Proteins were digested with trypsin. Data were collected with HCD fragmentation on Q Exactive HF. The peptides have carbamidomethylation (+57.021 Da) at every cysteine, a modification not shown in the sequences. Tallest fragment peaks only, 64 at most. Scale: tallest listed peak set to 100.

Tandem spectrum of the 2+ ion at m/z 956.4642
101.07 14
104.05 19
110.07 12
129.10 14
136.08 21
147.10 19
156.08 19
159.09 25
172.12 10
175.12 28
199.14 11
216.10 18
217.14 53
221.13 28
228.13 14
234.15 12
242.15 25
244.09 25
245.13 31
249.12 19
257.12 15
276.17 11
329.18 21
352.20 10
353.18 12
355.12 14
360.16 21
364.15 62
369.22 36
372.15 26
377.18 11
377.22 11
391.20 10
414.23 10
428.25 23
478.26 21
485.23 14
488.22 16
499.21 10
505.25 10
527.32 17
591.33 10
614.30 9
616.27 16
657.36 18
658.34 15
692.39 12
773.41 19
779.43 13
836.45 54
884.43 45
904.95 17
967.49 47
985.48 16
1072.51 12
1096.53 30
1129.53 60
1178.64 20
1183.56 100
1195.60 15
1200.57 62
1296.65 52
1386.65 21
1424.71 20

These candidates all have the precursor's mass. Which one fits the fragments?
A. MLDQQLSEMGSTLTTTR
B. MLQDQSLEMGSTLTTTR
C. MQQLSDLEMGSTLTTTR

Pick A, MLDQQLSEMGSTLTTTR. b and y ions matched to peaks: 16 for A, 14 for B and 9 for C.

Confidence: firm
Labelled peaks: 1183.56 [y11]; 836.45 [y8]; 217.14 [a2]; 1296.65 [y12]; 967.49 [y9]; 245.13 [b2]; 1096.53 [y10]; 175.12 [y1]; 372.15 [int(DQQ)]; 360.16 [b3]; 478.26 [y4]; 329.18 [int(QLS)]; 1424.71 [y13]; 104.05 [imm. M]; 616.27 [b5]; 488.22 [b4]; 485.23 [int(LDQQ)]; 101.07 [imm. Q]; 779.43 [y7]; 692.39 [y6]; 377.22 [y3]; 276.17 [y2]
Another precursor seems to contribute: TFDYWAGSTPEGMTPPR (2+, m/z 956.93): 249.12 [b2]; 364.15 [b3]; 369.22 [y3]; 658.34 [y6]; 884.43 [y8]; 985.48 [y9]; 1072.51 [y10]; 1129.53 [y11]; 1200.57 [y12]; 1386.65 [y13]